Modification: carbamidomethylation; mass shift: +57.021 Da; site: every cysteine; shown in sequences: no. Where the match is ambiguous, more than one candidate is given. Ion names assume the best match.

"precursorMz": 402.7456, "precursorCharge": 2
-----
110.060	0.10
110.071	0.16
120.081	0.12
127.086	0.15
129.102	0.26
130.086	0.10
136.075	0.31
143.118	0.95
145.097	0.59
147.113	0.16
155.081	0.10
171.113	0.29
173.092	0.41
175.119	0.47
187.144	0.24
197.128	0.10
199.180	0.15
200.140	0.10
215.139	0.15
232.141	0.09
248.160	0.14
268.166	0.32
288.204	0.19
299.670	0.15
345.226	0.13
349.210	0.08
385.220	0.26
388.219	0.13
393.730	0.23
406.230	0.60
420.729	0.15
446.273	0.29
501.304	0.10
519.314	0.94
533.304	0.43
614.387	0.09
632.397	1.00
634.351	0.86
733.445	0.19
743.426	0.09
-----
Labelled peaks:
ion	m/z
y1-18	129.10
y1-17	130.09
LG-28 internal	143.12
a2	145.10
y1	147.11
b2-18	155.08
LG internal	171.11
b2	173.09
TL-28 internal	187.14
TL-18 internal	197.13
TL internal	215.14
y2	248.16
b3-18	268.17
y3	349.21
y4-18	388.22
y4	406.23
y5-18	501.30
y5	519.31
y6-18	614.39
y6	632.40
y7	733.45
Top candidate: ATLLGTTK
Est. probability: 99%
Modified residues: none | Bonds covered: 7 of 7 | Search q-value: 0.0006 | Observed mass: 803.477 Da | Order not shown by the fragments: none

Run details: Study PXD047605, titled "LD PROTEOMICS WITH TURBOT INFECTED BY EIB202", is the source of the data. Material from Scophthalmus maximus was analysed. Sample details: material: liver lipid droplets; time: 48 hours post-injection; treatment: PBS injection (control). Digestion enzyme: trypsin. These are HCD spectra acquired on Q Exactive HF.